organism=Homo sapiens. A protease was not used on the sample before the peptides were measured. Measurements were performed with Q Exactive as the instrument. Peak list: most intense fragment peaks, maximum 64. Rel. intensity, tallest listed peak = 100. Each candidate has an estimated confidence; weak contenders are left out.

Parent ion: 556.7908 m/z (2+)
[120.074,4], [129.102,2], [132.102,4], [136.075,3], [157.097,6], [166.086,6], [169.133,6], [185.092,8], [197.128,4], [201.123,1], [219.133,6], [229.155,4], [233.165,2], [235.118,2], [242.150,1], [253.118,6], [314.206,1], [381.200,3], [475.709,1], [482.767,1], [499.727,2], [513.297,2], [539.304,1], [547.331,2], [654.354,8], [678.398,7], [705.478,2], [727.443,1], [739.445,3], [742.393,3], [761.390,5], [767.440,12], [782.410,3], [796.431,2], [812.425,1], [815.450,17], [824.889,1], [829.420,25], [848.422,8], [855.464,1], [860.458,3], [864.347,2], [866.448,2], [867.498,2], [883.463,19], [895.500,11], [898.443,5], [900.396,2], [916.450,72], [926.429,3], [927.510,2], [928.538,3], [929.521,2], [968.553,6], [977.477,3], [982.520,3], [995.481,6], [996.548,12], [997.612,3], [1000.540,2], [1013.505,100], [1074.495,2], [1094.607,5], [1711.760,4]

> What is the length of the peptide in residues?
Its length is 10 residues.

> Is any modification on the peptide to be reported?
No, none to report.

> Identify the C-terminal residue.
F (phenylalanine).

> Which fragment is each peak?
166.086 (y(1) +F), 253.118 (y(2) +S), 742.393 (y(6)), 829.420 (y(7) +S), 916.450 (y(8) +S), 1013.505 (y(9) +P), 197.128 (b(2) +VP), 860.458 (b(8)), 898.443 (y(8)-H2O), 169.133 (a(2)), 157.097 (int PS-CO), 185.092 (int PS), 136.075 (Y immonium)

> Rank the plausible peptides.
VPSSGRIYSF
Confidence: confident, 99%

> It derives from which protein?
Probable E3 ubiquitin-protein ligase HERC4 (HERC4, Q5GLZ8), residues 310 to 319.

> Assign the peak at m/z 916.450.
It is y(8) at m/z 916.450: the last 8 residues (SSGRIYSF), charge 1+.

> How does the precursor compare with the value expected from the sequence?
The error is +0.8 ppm relative to the theoretical m/z of 556.7904.

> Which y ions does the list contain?
y1, y2, y6, y7, y8 and y9.